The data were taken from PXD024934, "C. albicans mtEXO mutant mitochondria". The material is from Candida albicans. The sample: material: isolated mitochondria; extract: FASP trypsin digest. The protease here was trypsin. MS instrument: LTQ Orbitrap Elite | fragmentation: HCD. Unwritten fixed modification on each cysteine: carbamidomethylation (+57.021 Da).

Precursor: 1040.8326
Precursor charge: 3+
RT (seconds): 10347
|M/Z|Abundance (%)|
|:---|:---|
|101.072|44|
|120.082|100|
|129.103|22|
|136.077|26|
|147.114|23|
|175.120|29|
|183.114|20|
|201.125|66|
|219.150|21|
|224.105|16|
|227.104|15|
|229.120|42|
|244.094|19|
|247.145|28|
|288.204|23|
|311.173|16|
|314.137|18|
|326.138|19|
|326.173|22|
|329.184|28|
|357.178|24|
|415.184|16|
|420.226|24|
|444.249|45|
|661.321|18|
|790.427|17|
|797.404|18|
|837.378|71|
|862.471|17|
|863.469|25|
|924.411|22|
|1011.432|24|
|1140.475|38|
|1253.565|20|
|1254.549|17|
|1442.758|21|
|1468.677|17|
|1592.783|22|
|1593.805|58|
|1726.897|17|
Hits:
  VFTPDTPIDFSATFLSQLESSPESDFSR (0.90)
Mods: none; Calculated mass: 3119.4611 Da; Bond coverage: 9 of 27; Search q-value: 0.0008; Protein: MICOS complex subunit MIC19 (CAALFM_C100450CA, A0A1D8PC73); Protein positions: 12-39
Matched peaks: 101.072 imm Q | 120.082 imm F | 175.120 y1 | 219.150 a2 | 247.145 b2 | 311.173 internal-LSQ-H2O | 314.137 internal-TPD | 326.173 internal-PID | 329.184 internal-LSQ | 415.184 internal-TPDT | 661.321 b6 | 837.378 y7 | 924.411 y8 | 1011.432 y9 | 1140.475 y10 | 1253.565 y11 | 1468.677 y13